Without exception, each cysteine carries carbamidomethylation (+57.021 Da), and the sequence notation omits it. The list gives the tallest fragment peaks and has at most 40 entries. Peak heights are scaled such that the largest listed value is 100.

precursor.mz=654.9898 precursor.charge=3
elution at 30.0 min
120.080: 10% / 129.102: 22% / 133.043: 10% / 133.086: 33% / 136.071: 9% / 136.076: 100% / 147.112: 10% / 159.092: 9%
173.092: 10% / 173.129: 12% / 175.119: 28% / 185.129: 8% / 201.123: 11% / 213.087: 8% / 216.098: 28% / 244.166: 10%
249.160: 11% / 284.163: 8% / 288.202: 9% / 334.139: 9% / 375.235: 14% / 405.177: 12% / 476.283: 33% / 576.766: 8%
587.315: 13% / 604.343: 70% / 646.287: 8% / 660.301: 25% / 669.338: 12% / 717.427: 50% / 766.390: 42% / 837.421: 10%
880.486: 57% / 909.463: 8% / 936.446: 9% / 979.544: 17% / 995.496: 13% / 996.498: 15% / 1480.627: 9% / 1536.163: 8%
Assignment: YSTAVTGSGCVYIQTSLR - 90%
Modified residues: only the fixed ones; Theoretical neutral mass: 1961.9517 Da; Mass error: -2.1 ppm; Intensity explained: 58%; Cleavages seen: 8 of 17; Neutral mass: 1961.948 Da; Residues whose order the peaks leave open: Y1-C10
Identified fragments: immonium C(cam) 133.043 | immonium Y 136.076 | internal-TA 173.092 | internal-VT-CO 173.129 | y1 175.119 | internal-VT 201.123 | y2 288.202 | b3-H2O 334.139 | y3 375.235 | b4-H2O 405.177 | y4 476.283 | y5-NH3 587.315 | y5 604.343 | y6 717.427 | y7 880.486 | y8 979.544

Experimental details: The proteins had been digested by trypsin. These spectra were measured on Q Exactive.